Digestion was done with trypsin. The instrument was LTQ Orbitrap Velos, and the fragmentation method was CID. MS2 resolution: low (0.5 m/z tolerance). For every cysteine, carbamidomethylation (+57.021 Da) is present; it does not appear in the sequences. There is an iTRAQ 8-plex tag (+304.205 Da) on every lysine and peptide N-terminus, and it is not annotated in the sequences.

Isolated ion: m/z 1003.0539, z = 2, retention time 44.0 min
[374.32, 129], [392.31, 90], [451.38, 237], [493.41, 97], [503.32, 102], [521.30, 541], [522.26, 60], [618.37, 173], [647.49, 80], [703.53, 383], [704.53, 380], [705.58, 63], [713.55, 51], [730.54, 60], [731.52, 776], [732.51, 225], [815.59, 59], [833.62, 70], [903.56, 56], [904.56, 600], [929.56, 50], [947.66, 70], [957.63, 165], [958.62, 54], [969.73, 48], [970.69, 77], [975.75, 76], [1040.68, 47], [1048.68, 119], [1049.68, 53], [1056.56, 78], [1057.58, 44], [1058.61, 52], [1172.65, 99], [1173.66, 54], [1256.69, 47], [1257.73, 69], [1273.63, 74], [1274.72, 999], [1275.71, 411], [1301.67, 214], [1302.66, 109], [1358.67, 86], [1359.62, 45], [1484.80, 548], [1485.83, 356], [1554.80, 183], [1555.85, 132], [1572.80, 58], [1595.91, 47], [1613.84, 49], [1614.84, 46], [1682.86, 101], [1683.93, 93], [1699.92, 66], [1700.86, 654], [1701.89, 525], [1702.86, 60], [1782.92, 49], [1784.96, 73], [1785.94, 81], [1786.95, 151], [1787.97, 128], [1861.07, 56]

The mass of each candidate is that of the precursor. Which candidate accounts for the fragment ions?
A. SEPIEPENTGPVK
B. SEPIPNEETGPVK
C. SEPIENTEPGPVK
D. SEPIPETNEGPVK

Final answer: D, SEPIPETNEGPVK.

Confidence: 0.99
Explained peaks:
m/z 451.38: y1
m/z 647.49: y3
m/z 704.53: y4
m/z 833.62: y5
m/z 947.66: y6
m/z 1048.68: y7
m/z 1274.72: y9
m/z 1484.80: y11
m/z 1613.84: y12
m/z 392.31: b1
m/z 521.30: b2
m/z 618.37: b3
m/z 731.52: b4
m/z 957.63: b6
m/z 1058.61: b7
m/z 1172.65: b8
m/z 1301.67: b9
m/z 1358.67: b10
m/z 1554.80: b12
m/z 815.59: y5-H2O
m/z 1256.69: y9-H2O
m/z 1257.73: y9-NH3
m/z 1595.91: y12-H2O
m/z 503.32: b2-H2O
m/z 713.55: b4-H2O
m/z 1040.68: b7-H2O
m/z 493.41: a2
m/z 703.53: a4
m/z 1273.63: a9
m/z 522.26: b2 M+1
m/z 705.58: y4 M+1
m/z 732.51: b4 M+1
m/z 958.62: b6 M+1
m/z 1049.68: y7 M+1
m/z 1173.66: b8 M+1
m/z 1275.71: y9 M+1
m/z 1302.66: b9 M+1
m/z 1359.62: b10 M+1
m/z 1485.83: y11 M+1
m/z 1555.85: b12 M+1
m/z 1614.84: y12 M+1